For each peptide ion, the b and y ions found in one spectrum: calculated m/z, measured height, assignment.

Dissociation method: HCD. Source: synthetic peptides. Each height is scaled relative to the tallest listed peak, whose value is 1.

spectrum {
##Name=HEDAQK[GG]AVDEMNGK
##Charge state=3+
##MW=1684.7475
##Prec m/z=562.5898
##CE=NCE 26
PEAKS
147.113 / 0.08 (y1)
204.134 / 0.09 (y2)
267.109 / 0.08 (b2)
318.177 / 0.09 (y3)
382.136 / 0.10 (b3)
396.681 / 0.05 (y7²⁺)
412.188 / 0.36 (b6²⁺)
447.707 / 0.41 (b7²⁺)
449.218 / 0.11 (y4)
453.173 / 0.15 (b4)
497.241 / 0.28 (b8²⁺)
553.269 / 0.24 (y9²⁺)
554.755 / 0.10 (b9²⁺)
578.260 / 0.25 (y5)
581.231 / 0.70 (b5)
619.276 / 0.04 (b10²⁺)
652.817 / 0.07 (y11²⁺)
693.287 / 1.00 (y6)
774.852 / 0.05 (y13²⁺)
792.356 / 0.98 (y7)
823.369 / 0.07 (b6)
863.393 / 0.72 (y8)
894.406 / 0.09 (b7)
1105.531 / 0.08 (y9)
}

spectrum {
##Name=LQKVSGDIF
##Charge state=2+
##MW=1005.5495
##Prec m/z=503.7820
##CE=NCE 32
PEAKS
166.086 / 1.00 (y1)
242.150 / 0.26 (b2)
279.170 / 0.08 (y2)
364.701 / 0.16 (b7²⁺)
370.245 / 0.09 (b3)
469.313 / 0.23 (b4)
556.345 / 0.07 (b5)
613.367 / 0.03 (b6)
728.394 / 0.79 (b7)
765.414 / 0.25 (y7)
841.478 / 0.15 (b8)
893.473 / 0.08 (y8)
}

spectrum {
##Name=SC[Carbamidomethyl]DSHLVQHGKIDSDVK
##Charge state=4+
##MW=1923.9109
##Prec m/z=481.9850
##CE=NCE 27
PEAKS
147.113 / 0.25 (y1)
246.181 / 0.88 (y2)
248.070 / 0.20 (b2)
294.098 / 0.05 (b5²⁺)
350.640 / 0.03 (b6²⁺)
363.097 / 0.05 (b3)
417.196 / 0.03 (b11³⁺)
431.237 / 0.05 (y8²⁺)
446.917 / 0.05 (y12³⁺)
448.240 / 0.07 (y4)
454.891 / 0.02 (b12³⁺)
492.604 / 0.12 (y13³⁺)
493.233 / 0.03 (b13³⁺)
499.767 / 0.10 (y9²⁺)
521.614 / 0.20 (y14³⁺)
532.733 / 0.03 (b9²⁺)
559.957 / 1.00 (y15³⁺)
560.586 / 0.75 (b15³⁺)
561.243 / 0.27 (b10²⁺)
563.267 / 0.07 (y5)
563.796 / 0.07 (y10²⁺)
587.188 / 0.07 (b5)
593.609 / 0.02 (b16³⁺)
613.300 / 0.65 (y16³⁺)
625.291 / 0.03 (b11²⁺)
669.872 / 0.15 (y12²⁺)
676.351 / 0.08 (y6)
700.272 / 0.02 (b6)
739.346 / 0.02 (b13²⁺)
781.918 / 0.03 (y14²⁺)
799.340 / 0.03 (b7)
840.376 / 0.13 (b15²⁺)
861.468 / 0.05 (y8)
927.399 / 0.03 (b8)
}

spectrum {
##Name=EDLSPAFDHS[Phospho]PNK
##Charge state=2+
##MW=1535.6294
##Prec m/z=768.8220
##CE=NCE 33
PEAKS
147.113 / 0.20 (y1)
245.077 / 1.00 (b2)
261.156 / 0.10 (y2)
358.161 / 0.38 (b3)
358.208 / 0.22 (y3)
445.193 / 0.12 (b4)
525.207 / 0.10 (y4)
542.246 / 0.06 (b5)
546.729 / 0.36 (y9²⁺)
590.245 / 0.12 (y10²⁺)
662.266 / 0.26 (y5)
777.293 / 0.09 (y6)
924.361 / 0.14 (y7)
1092.451 / 0.57 (y9)
1179.483 / 0.08 (y10)
}

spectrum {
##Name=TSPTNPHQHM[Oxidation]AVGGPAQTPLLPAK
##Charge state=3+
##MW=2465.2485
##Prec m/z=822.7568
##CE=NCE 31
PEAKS
147.113 / 0.13 (y1)
189.087 / 0.18 (b2)
218.150 / 0.10 (y2)
315.203 / 1.00 (y3)
428.287 / 0.12 (y4)
518.313 / 0.16 (y10²⁺)
574.251 / 0.04 (b10²⁺)
609.770 / 0.20 (b11²⁺)
638.424 / 0.30 (y6)
659.304 / 0.06 (b12²⁺)
716.325 / 0.05 (b14²⁺)
739.471 / 0.14 (y7)
800.370 / 0.04 (b16²⁺)
864.400 / 0.05 (b17²⁺)
867.530 / 0.06 (y8)
914.923 / 0.11 (b18²⁺)
934.994 / 0.05 (y18²⁺)
938.567 / 0.10 (y9)
983.520 / 0.28 (y19²⁺)
1019.992 / 0.04 (b20²⁺)
1035.620 / 0.20 (y10)
1092.641 / 0.15 (y11)
1139.592 / 0.22 (y22²⁺)
1149.663 / 0.56 (y12)
1248.731 / 0.11 (y13)
1319.768 / 0.05 (y14)
}

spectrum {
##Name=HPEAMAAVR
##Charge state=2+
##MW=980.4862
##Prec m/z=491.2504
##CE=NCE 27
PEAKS
175.119 / 0.08 (y1)
235.119 / 0.35 (b2)
345.224 / 0.02 (y3)
364.162 / 0.02 (b3)
416.262 / 0.04 (y4)
422.721 / 1.00 (y8²⁺)
547.302 / 0.07 (y5)
618.339 / 0.33 (y6)
708.313 / 0.03 (b7)
747.382 / 0.42 (y7)
807.382 / 0.02 (b8)
844.435 / 0.75 (y8)
}

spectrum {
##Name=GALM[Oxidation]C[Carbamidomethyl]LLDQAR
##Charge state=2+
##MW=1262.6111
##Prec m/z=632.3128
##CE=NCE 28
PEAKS
129.066 / 0.02 (b2)
175.119 / 0.11 (y1)
242.150 / 0.35 (b3)
246.156 / 0.12 (y2)
374.215 / 0.22 (y3)
389.185 / 0.22 (b4)
438.224 / 0.02 (y7²⁺)
489.242 / 0.54 (y4)
511.742 / 0.52 (y8²⁺)
549.216 / 0.09 (b5)
568.284 / 0.40 (y9²⁺)
602.326 / 0.62 (y5)
603.802 / 0.03 (y10²⁺)
662.300 / 0.11 (b6)
715.410 / 0.42 (y6)
775.384 / 0.07 (b7)
875.440 / 1.00 (y7)
890.411 / 0.03 (b8)
1018.470 / 0.02 (b9)
1022.476 / 0.36 (y8)
1089.507 / 0.02 (b10)
1135.560 / 0.03 (y9)
}

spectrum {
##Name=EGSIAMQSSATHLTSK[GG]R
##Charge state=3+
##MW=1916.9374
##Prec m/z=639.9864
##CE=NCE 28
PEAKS
175.119 / 0.03 (y1)
187.071 / 0.04 (b2)
274.103 / 0.10 (b3)
387.187 / 0.02 (b4)
417.257 / 0.01 (y2)
428.243 / 0.03 (y6²⁺)
458.225 / 0.02 (b5)
478.767 / 0.03 (y7²⁺)
504.289 / 0.04 (y3)
514.286 / 0.03 (y8²⁺)
557.802 / 0.09 (y9²⁺)
589.265 / 0.01 (b6)
601.318 / 0.33 (y10²⁺)
605.337 / 0.10 (y4)
665.347 / 0.35 (y11²⁺)
718.421 / 0.08 (y5)
730.867 / 0.80 (y12²⁺)
766.386 / 1.00 (y13²⁺)
822.928 / 0.11 (y14²⁺)
855.480 / 0.08 (y6)
866.444 / 0.07 (y15²⁺)
894.955 / 0.03 (y16²⁺)
956.527 / 0.06 (y7)
1027.564 / 0.03 (y8)
1114.596 / 0.03 (y9)
1201.628 / 0.05 (y10)
}